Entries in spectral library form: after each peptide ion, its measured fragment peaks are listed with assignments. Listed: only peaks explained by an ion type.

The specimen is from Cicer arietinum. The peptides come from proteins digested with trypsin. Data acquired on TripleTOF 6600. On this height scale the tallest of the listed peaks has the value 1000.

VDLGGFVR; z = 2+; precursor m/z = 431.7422
	175.12 = 118 <y1>
	187.10 = 58 <a2>
	215.10 = 146 <b2>
	423.23 = 58 <p-NH3++>
	478.27 = 235 <y4>
	535.30 = 612 <y5>
	648.38 = 1000 <y6>
	745.40 = 67 <y7-H2O>
	763.41 = 556 <y7>
Posterior probability: 0.99

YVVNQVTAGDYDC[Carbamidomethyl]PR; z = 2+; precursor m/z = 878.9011
	129.07 = 118 <AG internal>
	136.07 = 235 <immonium Y>
	158.09 = 118 <y1-NH3>
	235.14 = 412 <a2>
	243.11 = 118 <NQ internal>
	263.14 = 412 <b2>
	342.17 = 118 <VNQ internal>
	432.19 = 353 <y3>
	476.25 = 177 <b4>
	547.24 = 199 <y4>
	686.34 = 59 <b6-NH3>
	710.29 = 235 <y5>
	882.34 = 471 <y7>
	936.35 = 49 <y8-NH3>
	953.38 = 529 <y8>
	1054.43 = 1000 <y9>
	1135.47 = 49 <y10-H2O>
	1153.49 = 235 <y10>
	1281.55 = 118 <y11>
	1395.61 = 353 <y12>
	1494.66 = 180 <y13>
Posterior probability: 0.99

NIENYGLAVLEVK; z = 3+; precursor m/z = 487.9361
	129.10 = 70 <y1-H2O>
	130.09 = 64 <y1-NH3>
	136.08 = 316 <immonium Y>
	143.12 = 136 <GL-CO internal>
	147.11 = 93 <y1>
	171.11 = 112 <GL internal>
	200.14 = 448 <a2>
	213.16 = 64 <VL internal>
	215.14 = 35 <IE-CO internal>
	228.13 = 128 <b2>
	243.13 = 141 <IE internal>
	244.09 = 95 <EN internal>
	246.18 = 228 <y2>
	278.11 = 60 <NY internal>
	284.20 = 70 <LAV internal>
	329.71 = 47 <y6++>
	342.20 = 147 <VLE internal>
	357.17 = 81 <b3>
	357.21 = 195 <y3-H2O>
	375.22 = 112 <y3>
	413.24 = 140 <AVLE internal>
	471.22 = 200 <b4>
	587.38 = 99 <y5>
	634.28 = 81 <b5>
	658.41 = 1000 <y6>
	663.31 = 35 <a6>
	673.29 = 99 <b6-H2O>
	674.28 = 307 <b6-NH3>
	691.31 = 370 <b6>
	771.50 = 298 <y7>
	776.39 = 23 <a7>
	786.37 = 23 <b7-H2O>
	787.37 = 179 <b7-NH3>
	804.39 = 124 <b7>
	828.51 = 190 <y8>
	857.42 = 19 <b8-H2O>
	858.40 = 58 <b8-NH3>
	875.43 = 116 <b8>
	957.49 = 17 <b9-NH3>
	991.57 = 53 <y9>
	1105.63 = 12 <y10>
Posterior probability: 0.99

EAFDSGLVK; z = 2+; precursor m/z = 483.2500
	120.08 = 939 <immonium F>
	129.10 = 103 <y1-H2O>
	147.11 = 129 <y1>
	173.09 = 206 <a2>
	183.07 = 172 <b2-H2O>
	201.09 = 77 <b2>
	246.18 = 181 <y2>
	258.14 = 129 <SGL internal>
	263.10 = 129 <FD internal>
	330.14 = 77 <b3-H2O>
	374.21 = 103 <y7-H2O++>
	383.21 = 181 <y7++>
	416.29 = 337 <y4>
	503.32 = 583 <y5>
	589.22 = 52 <b6-H2O>
	600.34 = 206 <y6-H2O>
	618.35 = 1000 <y6>
	702.31 = 52 <b7-H2O>
	747.41 = 155 <y7-H2O>
	765.41 = 826 <y7>
Posterior probability: 0.99